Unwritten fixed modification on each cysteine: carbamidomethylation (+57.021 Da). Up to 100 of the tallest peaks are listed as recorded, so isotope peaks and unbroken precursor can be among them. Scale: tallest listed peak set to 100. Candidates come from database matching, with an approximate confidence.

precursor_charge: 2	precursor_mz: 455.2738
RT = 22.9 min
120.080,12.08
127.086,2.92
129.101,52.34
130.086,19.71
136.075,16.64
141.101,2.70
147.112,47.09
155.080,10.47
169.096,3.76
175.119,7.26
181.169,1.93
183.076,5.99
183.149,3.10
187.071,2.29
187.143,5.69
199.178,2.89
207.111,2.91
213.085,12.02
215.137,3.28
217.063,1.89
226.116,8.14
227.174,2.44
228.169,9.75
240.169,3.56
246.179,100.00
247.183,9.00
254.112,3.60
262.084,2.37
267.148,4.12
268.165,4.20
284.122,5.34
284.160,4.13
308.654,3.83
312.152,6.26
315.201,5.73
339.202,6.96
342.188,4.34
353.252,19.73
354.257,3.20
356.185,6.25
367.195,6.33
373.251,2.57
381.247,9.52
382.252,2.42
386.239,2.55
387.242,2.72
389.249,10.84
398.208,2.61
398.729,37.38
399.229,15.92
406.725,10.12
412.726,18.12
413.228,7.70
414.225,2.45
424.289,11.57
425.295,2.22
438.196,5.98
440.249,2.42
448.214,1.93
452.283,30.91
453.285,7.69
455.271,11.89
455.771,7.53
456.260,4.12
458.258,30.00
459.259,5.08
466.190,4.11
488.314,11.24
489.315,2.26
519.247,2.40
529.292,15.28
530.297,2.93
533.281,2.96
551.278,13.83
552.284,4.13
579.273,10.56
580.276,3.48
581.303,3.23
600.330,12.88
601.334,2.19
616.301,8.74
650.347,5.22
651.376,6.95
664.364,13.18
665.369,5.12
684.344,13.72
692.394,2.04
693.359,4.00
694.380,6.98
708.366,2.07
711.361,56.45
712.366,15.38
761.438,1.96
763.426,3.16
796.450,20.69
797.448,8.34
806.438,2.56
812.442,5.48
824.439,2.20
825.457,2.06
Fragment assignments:
y1	147.112
y2	246.179
y4	458.258
y5	529.292
y6	600.330
y7++	342.188
y8	796.450
y8++	398.729
b2	227.174
b4	381.247
b5	452.283
b7	664.364
b8	763.426
y1-H2O	129.101
y1-NH3	130.086
y2-H2O	228.169
y4-H2O	440.249
a2	199.178
a4	353.252
a5	424.289
precursor++	455.271
internal-T(-h2o)A-CO	127.086
internal-AP-CO	141.101
internal-T(-h2o)A	155.080
internal-AP	169.096
internal-PD	213.085
internal-T(-h2o)AA	226.116
internal-LT(-h2o)A	268.165
internal-APD	284.122
internal-PDV	312.152
internal-LT(-h2o)AA	339.202
y2 isotope	247.183
a4 isotope	354.257
b4 isotope	382.252
y8++ isotope	399.229
a5 isotope	425.295
b5 isotope	453.285
precursor++ isotope	455.771
y4 isotope	459.259
y5 isotope	530.297
y6 isotope	601.334
b7 isotope	665.369
y8 isotope	797.448
First choice: LLT(-h2o)AAPDVK (fairly confident)
Chemical formula: C42H72N10O12
Calculated monoisotopic mass: 908.5331 Da
Cleavages seen: 7 of 8
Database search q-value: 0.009
Order not shown by the fragments: P6-D7

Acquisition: Protease: trypsin. Spectra from Orbitrap Exploris 480, fragmentation method HCD.